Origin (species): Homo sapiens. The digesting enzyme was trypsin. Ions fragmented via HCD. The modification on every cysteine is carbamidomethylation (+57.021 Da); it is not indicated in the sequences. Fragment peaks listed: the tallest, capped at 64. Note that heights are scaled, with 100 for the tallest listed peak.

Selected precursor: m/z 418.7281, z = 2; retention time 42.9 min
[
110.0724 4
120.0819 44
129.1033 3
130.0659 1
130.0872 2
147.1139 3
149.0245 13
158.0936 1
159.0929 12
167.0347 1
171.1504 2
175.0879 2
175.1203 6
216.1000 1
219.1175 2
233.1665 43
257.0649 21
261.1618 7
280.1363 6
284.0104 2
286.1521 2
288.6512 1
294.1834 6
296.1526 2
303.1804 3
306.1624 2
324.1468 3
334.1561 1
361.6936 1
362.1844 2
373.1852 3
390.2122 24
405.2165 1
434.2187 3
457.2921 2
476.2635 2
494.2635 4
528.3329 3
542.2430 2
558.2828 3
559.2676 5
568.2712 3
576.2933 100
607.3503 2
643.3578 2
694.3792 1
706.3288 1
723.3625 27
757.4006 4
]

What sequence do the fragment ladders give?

Precursor: m/z 418.7281; charge: 2+; neutral mass: 835.442 Da.

y series | from C-terminus | start H2O + H+ (19.018):
y1 175.1203: +156.1025 = R
y2 303.1804: +128.0601 = Q
y3 390.2122: +87.0318 = S
y4 576.2933: +186.0811 = W
y5 723.3625: +147.0692 = F
Step from the final y ion to the whole peptide (MH+): 113.09 = L/I

The peptide in the match is LFWSQR, at 835.434 Da by calculation. Note that the steps do not separate L from I.

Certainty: almost certain
Explained peaks: 175.1203 (y1); 303.1804 (y2); 390.2122 (y3); 576.2933 (y4); 288.6512 (y4++); 723.3625 (y5); 362.1844 (y5++); 261.1618 (b2); 158.0936 (y1-NH3); 286.1521 (y2-NH3); 373.1852 (y3-NH3); 558.2828 (y4-H2O); 559.2676 (y4-NH3); 280.1363 (y4-NH3++); 233.1665 (a2); 216.1000 (SQ internal); 306.1624 (FW-CO internal); 334.1561 (FW internal); 120.0819 (Imm-F); 159.0929 (Imm-W)